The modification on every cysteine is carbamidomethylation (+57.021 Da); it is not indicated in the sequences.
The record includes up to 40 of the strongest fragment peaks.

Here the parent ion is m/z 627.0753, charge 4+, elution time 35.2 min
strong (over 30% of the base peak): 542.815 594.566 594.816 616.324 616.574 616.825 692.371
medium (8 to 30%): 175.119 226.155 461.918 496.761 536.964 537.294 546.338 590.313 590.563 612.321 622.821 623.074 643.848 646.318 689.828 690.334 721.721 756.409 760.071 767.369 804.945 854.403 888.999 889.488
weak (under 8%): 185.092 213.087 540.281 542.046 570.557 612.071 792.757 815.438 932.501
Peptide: SPDGNK[+43.0058]SPAPKPSDLRPGDVSGKR (very low)
Marked peaks: 175.119 = y1+, 546.338 = y5+, 815.438 = y8+, 542.815 = y10++, 643.848 = y12++, 692.371 = y13++, 461.918 = y13+++, 756.409 = y14++, 804.945 = y15++, 536.964 = y15+++, 888.999 = y17++, 932.501 = y18++, 185.092 = b2+, 622.821 = precursor-NH3++++, 623.074 = precursor-NH3++++ iso1

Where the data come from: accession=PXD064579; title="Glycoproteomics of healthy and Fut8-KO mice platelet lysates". This one is from Mus musculus. The peptides result from digestion with trypsin. Tandem mass spectra were obtained on Orbitrap Exploris 480 by means of HCD fragmentation.